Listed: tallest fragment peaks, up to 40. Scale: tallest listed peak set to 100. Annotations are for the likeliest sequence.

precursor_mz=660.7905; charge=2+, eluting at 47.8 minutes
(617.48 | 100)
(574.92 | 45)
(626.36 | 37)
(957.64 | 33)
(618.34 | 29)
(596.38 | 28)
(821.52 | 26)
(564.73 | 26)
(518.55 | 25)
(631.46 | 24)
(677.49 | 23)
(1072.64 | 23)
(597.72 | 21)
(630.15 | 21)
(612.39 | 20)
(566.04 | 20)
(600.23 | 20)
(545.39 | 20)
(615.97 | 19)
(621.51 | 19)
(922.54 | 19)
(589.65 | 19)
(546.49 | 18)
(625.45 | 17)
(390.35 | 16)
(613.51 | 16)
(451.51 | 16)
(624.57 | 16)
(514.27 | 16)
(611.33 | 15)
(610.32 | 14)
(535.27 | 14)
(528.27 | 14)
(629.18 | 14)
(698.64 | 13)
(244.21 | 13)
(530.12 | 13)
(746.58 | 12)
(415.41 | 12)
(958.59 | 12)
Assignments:
y3+ +NEK 390.35
y5+ +IQ 631.46
y6+ +D 746.58
y8+ +PN 957.64
y9+ +D 1072.64
y10++ +M[Oxidation] 610.32
y8+ M+1 958.59
Plausible peptides: {"TM[Oxidation]DPNDIQNEK": "99%"}
Bond coverage: 6 of 10
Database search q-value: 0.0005
Residues the ladder does not order: P4-N5, I7-Q8, N9-K11

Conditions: Organisms in this study: Triticum aestivum and [Pennisetum] glaucum subsp. monodii. Experimental condition: extract: total protein, SDS-PAGE pre-fractionated, in-gel tryptic digest. Digestion was done with trypsin. Note that the data were acquired on LTQ Orbitrap Elite with CID fragmentation. Fragment m/z values are accurate only to about 0.5.